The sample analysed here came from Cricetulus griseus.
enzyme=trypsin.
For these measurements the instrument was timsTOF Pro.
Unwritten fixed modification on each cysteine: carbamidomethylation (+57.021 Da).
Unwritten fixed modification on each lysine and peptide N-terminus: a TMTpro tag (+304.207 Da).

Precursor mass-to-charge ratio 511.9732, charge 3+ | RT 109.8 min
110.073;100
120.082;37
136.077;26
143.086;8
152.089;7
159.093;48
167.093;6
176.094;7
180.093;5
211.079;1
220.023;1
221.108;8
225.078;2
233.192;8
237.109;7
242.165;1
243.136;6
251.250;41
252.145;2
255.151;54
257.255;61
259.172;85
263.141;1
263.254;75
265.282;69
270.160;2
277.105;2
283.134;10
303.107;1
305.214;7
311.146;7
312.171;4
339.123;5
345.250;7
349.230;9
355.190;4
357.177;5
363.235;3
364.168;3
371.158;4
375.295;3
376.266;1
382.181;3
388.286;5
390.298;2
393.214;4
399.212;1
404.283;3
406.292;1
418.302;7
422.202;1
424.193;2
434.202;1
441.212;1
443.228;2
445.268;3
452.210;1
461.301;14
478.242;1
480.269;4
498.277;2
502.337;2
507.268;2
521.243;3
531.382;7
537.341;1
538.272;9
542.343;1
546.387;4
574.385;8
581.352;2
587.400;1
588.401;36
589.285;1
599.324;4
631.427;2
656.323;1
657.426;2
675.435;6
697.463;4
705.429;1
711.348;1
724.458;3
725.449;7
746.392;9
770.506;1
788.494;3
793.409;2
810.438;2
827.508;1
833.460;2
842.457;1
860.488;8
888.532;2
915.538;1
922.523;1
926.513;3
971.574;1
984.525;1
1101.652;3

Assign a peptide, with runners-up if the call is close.
1. VGITLFTVSHR: 0.99

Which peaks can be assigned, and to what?
Imm-H at 110.073, Imm-F at 120.082, b2 at 461.301, y6 at 746.392, b3 at 574.385, whole tag at 305.214, b4 at 675.435, a3 at 546.387, y5 at 599.324, y4-18 at 480.269, b1 at 404.283, y3-17 at 382.181, b4-18 at 657.426, y4 at 498.277, y3 at 399.212, b5-18 at 770.506, y7-17 at 842.457

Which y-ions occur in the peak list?
y3, y4, y5 and y6.

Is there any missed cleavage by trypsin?
It has none.

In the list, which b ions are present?
b1, b2, b3 and b4.

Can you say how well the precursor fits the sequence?
Expected m/z 511.9739; deviation -1.4 ppm.